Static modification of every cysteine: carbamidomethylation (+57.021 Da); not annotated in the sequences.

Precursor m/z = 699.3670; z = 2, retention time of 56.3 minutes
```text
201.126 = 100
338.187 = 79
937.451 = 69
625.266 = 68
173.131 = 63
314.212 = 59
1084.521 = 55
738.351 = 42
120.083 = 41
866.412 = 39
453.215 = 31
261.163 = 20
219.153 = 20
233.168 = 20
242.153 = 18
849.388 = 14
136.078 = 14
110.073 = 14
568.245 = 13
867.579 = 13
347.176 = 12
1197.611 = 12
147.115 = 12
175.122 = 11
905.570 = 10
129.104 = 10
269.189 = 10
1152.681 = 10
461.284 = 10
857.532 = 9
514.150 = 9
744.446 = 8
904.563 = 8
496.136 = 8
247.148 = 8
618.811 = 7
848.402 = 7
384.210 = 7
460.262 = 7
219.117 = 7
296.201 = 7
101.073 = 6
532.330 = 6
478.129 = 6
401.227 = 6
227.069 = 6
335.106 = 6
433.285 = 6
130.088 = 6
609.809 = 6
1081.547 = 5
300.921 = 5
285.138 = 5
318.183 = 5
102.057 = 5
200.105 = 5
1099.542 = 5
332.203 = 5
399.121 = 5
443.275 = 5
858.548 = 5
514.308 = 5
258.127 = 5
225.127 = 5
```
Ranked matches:
1. SLLFAQLGN(deam)DYR: 99%
Modifications: deamidation on N9 | Molecular formula: C63H96N16O20 | Calculated mass: 1396.6987 Da | Share of listed intensity explained: 77% | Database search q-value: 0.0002 | Source protein: UDP-N-acetylmuramoyl-L-alanyl-D-glutamate--2,6-diaminopimelate ligase (murE, A0A1D2LWG4) | Position in protein: 218-229 | Order not fixed by the main ion series: S1-L2
Identified fragments:
y1	175.122
y2	338.187
y3	453.215
y4	568.245
y5	625.266
y6	738.351
y7	866.412
y8	937.451
y9	1084.521
y10	1197.611
b2	201.126
b3	314.212
b4	461.284
y7-H2O	848.402
y7-NH3	849.388
b3-H2O	296.201
b4-H2O	443.275
b5-H2O	514.308
a2	173.131
a4	433.285
int(AQ)	200.105
int(FA)	219.117
int(LF-CO)	233.168
int(QL)	242.153
int(LF)	261.163
int(LFA)	332.203
int(FAQ)	347.176
int(LFAQ)	460.262
immonium Q	101.073
immonium F	120.083
immonium Y	136.078

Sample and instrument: Experimental condition: material: bacterial cells; medium: meat simulation medium; time: exponential growth phase. Digestion enzyme: trypsin. The instrument in this experiment was Q Exactive HF-X; ions were fragmented by HCD.